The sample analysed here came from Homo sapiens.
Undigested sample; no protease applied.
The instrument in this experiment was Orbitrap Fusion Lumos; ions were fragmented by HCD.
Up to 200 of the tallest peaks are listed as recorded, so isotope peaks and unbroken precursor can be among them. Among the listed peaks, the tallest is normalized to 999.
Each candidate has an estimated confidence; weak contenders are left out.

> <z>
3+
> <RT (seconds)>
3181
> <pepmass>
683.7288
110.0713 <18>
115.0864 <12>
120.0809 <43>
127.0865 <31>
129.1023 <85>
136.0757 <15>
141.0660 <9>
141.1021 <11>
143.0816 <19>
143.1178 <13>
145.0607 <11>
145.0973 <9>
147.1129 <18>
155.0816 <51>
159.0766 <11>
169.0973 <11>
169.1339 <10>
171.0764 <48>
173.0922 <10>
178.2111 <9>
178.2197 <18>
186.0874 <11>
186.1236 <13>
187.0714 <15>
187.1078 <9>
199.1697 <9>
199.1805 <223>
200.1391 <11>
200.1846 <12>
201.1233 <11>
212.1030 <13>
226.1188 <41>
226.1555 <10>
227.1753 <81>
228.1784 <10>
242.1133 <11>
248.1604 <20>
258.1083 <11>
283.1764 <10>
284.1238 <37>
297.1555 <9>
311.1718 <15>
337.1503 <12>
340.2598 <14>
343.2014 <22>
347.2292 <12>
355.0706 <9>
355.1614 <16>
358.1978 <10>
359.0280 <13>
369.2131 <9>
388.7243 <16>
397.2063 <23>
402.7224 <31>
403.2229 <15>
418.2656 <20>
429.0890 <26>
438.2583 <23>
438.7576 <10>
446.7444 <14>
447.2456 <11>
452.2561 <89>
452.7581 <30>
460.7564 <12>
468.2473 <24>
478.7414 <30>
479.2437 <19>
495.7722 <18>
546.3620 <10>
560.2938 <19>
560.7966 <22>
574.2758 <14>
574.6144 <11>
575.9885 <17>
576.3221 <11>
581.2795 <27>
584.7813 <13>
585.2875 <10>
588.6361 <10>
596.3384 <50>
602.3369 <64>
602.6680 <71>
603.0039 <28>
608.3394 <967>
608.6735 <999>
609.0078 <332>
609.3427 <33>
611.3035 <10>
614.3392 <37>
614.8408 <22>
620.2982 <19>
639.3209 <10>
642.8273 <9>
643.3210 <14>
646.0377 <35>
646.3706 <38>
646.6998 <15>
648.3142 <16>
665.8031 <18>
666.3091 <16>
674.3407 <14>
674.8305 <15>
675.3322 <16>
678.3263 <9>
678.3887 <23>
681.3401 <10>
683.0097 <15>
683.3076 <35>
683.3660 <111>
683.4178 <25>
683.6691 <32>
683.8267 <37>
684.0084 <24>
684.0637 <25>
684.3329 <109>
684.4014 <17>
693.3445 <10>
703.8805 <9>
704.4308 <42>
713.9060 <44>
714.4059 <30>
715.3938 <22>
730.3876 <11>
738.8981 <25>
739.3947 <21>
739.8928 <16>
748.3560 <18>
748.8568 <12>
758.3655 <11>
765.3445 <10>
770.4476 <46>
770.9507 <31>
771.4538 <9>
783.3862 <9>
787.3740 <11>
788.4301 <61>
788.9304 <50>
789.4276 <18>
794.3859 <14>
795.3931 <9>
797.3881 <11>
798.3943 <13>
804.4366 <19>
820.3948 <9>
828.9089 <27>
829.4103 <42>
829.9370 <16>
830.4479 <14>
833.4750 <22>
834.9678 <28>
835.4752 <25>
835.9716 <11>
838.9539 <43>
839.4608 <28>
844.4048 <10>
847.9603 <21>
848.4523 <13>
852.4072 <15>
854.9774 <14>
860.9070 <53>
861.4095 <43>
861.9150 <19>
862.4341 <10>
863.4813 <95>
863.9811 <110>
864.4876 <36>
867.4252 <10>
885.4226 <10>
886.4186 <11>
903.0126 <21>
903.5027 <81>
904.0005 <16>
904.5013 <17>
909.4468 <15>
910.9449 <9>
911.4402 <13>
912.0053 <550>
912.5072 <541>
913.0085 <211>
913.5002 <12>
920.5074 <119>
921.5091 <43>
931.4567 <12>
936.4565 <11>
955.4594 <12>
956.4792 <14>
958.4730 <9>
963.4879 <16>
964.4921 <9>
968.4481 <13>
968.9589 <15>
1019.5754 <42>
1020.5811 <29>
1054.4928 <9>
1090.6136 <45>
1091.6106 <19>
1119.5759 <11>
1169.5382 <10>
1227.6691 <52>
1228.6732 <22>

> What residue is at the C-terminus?
Lysine, written K.

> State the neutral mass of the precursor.
2048.165 Da, where the mass equals 3 times (m/z − 1.00728).

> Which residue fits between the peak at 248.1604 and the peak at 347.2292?
The gap amounts to 99.0688; the matching residue is valine (V) at residue mass 99.0684.

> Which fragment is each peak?
ion	m/z
y1 +K	147.1129
y2 +T	248.1604
y3 +V	347.2292
y4 +A	418.2656
y5 +K	546.3620
y7 +GT	704.4308
y8 +E	833.4750
y9 +S	920.5074
y9²⁺	460.7564
y10 +V	1019.5754
y11 +A	1090.6136
y12 +H	1227.6691
y12²⁺	614.3392
y13²⁺ +K	678.3887
y14²⁺ +A	713.9060
y15²⁺ +L	770.4476
y16²⁺ +E	834.9678
y17²⁺ +G	863.4813
y17³⁺	575.9885
y18²⁺ +P	912.0053
y18³⁺	608.3394
y19³⁺ +L	646.0377
b2 +LL	227.1753
y1-H2O	129.1023
y4-NH3²⁺	201.1233
a2	199.1805
internal PGE	284.1238
internal LPGE	397.2063
internal PGELA	468.2473
internal PGELAK	596.3384
imm(H)	110.0713
a2 iso1	200.1846
b2 iso1	228.1784
y17³⁺ iso1	576.3221
y18³⁺ iso1	608.6735
y18³⁺ iso2	609.0078
y18³⁺ iso3	609.3427
y12²⁺ iso1	614.8408
y19³⁺ iso1	646.3706
y19³⁺ iso2	646.6998
y14²⁺ iso1	714.4059
y15²⁺ iso1	770.9507
y15²⁺ iso2	771.4538
y16²⁺ iso1	835.4752
y16²⁺ iso2	835.9716
y17²⁺ iso1	863.9811
y17²⁺ iso2	864.4876
y18²⁺ iso1	912.5072
y18²⁺ iso2	913.0085
y9 iso1	921.5091
y10 iso1	1020.5811
y11 iso1	1091.6106
y12 iso1	1228.6732

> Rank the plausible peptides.
  LLPGELAKHAVSEGTKAVTK	0.99